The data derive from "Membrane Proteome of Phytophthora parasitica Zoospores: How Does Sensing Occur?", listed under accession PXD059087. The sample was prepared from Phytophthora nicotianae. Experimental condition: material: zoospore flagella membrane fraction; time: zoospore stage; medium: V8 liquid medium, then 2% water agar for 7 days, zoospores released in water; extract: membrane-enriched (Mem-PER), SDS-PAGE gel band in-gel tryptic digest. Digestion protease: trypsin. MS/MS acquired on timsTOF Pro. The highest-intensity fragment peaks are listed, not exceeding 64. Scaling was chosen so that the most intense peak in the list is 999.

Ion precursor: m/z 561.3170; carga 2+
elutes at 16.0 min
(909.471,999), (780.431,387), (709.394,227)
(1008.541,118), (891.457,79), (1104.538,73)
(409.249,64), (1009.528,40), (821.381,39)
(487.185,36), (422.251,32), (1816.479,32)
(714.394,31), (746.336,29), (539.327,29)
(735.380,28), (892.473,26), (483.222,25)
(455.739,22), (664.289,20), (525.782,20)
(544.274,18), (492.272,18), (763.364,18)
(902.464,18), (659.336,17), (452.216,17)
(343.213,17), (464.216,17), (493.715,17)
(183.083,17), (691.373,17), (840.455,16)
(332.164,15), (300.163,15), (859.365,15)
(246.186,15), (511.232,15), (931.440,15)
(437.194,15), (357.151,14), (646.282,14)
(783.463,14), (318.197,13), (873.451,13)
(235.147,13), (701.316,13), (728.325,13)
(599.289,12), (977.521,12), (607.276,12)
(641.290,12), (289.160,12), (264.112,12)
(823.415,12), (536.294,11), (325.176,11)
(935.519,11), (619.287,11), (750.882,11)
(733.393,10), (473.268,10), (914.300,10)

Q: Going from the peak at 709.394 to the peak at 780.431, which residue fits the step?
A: That is a gap of 71.037, so it matches alanine (A) (residue mass 71.037).

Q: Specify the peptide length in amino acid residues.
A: Length: 10 residues.

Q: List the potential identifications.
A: LVEASNVYVK, 99%

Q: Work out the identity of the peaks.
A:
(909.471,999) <y8+>, (780.431,387) <y7+>, (709.394,227) <y6+>
(1008.541,118) <y9+>, (891.457,79) <y8-H2O+>, (1104.538,73) <none>
(409.249,64) <y3+>, (1009.528,40) <none>, (821.381,39) <none>
(487.185,36) <none>, (422.251,32) <none>, (1816.479,32) <none>
(714.394,31) <none>, (746.336,29) <none>, (539.327,29) <none>
(735.380,28) <none>, (892.473,26) <none>, (483.222,25) <none>
(455.739,22) <none>, (664.289,20) <none>, (525.782,20) <none>
(544.274,18) <none>, (492.272,18) <none>, (763.364,18) <none>
(902.464,18) <none>, (659.336,17) <none>, (452.216,17) <none>
(343.213,17) <none>, (464.216,17) <internal-SNVY>, (493.715,17) <none>
(183.083,17) <none>, (691.373,17) <y6-H2O+>, (840.455,16) <none>
(332.164,15) <none>, (300.163,15) <none>, (859.365,15) <none>
(246.186,15) <y2+>, (511.232,15) <none>, (931.440,15) <none>
(437.194,15) <none>, (357.151,14) <none>, (646.282,14) <none>
(783.463,14) <none>, (318.197,13) <none>, (873.451,13) <none>
(235.147,13) <none>, (701.316,13) <none>, (728.325,13) <none>
(599.289,12) <none>, (977.521,12) <none>, (607.276,12) <none>
(641.290,12) <none>, (289.160,12) <none>, (264.112,12) <none>
(823.415,12) <none>, (536.294,11) <none>, (325.176,11) <none>
(935.519,11) <none>, (619.287,11) <none>, (750.882,11) <none>
(733.393,10) <none>, (473.268,10) <none>, (914.300,10) <none>

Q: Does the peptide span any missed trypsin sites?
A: None were missed.